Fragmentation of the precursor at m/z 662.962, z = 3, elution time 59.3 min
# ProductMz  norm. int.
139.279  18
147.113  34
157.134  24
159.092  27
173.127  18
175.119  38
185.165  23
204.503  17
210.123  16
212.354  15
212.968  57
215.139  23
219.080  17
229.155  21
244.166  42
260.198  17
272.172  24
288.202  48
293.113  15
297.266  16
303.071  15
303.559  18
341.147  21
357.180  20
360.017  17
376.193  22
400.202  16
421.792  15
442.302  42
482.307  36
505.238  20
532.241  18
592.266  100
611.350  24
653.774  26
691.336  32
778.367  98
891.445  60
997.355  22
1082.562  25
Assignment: DSSTC(pam)PGDYVLSVSENSR
How sure: 90%
Next best: none found
Calculated mass: 1985.8636 Da; Intensity explained: 35%; Cleavages seen: 8 of 17; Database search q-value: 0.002; From protein: Crk-like protein (CRKL, A0AAA9RVE1); Neutral mass: 1985.864 Da; Stretches of unproven order: D1-Y9, N16-S17
Marked peaks:
y1 175.119
y3 376.193
y4 505.238
internal PGDYV 532.241
y5 592.266
y6 691.336
y7 778.367
y8 891.445
b9 997.355

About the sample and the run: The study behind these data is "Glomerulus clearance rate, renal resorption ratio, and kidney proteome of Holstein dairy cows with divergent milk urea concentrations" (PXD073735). Sample from Bos taurus. The sample: strain: German Holstein; material: kidney cortex and medulla; medium: total mixed ration, 15% crude protein. Protease used: trypsin. Instrument | Q Exactive HF.